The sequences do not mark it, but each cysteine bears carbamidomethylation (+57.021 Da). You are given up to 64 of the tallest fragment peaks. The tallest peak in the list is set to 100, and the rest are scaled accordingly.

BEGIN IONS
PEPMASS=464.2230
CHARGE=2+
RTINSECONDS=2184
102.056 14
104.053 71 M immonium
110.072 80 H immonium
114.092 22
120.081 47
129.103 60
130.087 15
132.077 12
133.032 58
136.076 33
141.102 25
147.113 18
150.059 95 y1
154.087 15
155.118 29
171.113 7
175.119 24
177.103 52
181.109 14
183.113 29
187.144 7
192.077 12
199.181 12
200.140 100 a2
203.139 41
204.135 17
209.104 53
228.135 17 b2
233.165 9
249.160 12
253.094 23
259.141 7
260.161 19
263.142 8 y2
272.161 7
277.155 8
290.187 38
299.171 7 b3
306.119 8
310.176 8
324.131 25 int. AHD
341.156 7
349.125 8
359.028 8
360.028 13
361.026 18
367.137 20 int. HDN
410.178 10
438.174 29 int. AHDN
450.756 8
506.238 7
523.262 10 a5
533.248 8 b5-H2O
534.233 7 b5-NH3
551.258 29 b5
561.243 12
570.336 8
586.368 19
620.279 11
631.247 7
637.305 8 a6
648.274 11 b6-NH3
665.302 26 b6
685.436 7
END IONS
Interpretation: NIAHDNLM [high, 98%]
Bonds covered: 5 of 7
Protein match: C4a anaphylatoxin (LOC100059239, A0A9L0R7H5)
Residues: 1211-1218
Precursor neutral mass: 926.431 Da
Cleavage: one end was not made by the enzyme
Order not fixed by the main ion series: N1-I2, H4-D5

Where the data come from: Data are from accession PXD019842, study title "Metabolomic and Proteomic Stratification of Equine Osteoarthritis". The sample comes from Equus caballus. Experimental condition: material: synovial fluid; extract: ProteoMiner depleted. enzyme=trypsin. MS/MS acquired on Q Exactive.